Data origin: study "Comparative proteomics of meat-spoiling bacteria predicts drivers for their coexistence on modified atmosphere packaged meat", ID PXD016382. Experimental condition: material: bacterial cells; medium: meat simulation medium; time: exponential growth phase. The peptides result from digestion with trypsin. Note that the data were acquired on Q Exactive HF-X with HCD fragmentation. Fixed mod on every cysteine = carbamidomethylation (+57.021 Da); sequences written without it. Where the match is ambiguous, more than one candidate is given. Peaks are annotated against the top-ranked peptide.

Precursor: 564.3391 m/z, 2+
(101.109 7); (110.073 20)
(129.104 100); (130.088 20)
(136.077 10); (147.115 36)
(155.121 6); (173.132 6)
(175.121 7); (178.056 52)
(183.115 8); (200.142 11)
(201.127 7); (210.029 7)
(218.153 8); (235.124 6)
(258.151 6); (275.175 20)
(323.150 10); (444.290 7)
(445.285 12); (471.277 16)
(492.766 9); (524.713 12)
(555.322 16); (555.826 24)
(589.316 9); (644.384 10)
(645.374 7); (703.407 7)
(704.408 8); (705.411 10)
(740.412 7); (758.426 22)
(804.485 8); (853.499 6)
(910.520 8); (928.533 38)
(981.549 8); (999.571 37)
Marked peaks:
147.115: y1
218.153: y2
275.175: y3
445.285: y5
644.384: y7
758.426: y8
928.533: y10
999.571: y11
200.142: b2
740.412: b8
853.499: b9
910.520: b10
129.104: y1-H2O
130.088: y1-NH3
201.127: y2-NH3
258.151: y3-NH3
183.115: b2-NH3
101.109: a1
555.826: parent-NH3²⁺
Call: KAGLNAQGIGAK
Estimated probability: 99%
Modifications: none
Chemical formula: C48H86N16O15
Share of listed intensity explained: 61%
Cleavages seen: 9 of 11
Precursor neutral mass: 1126.664 Da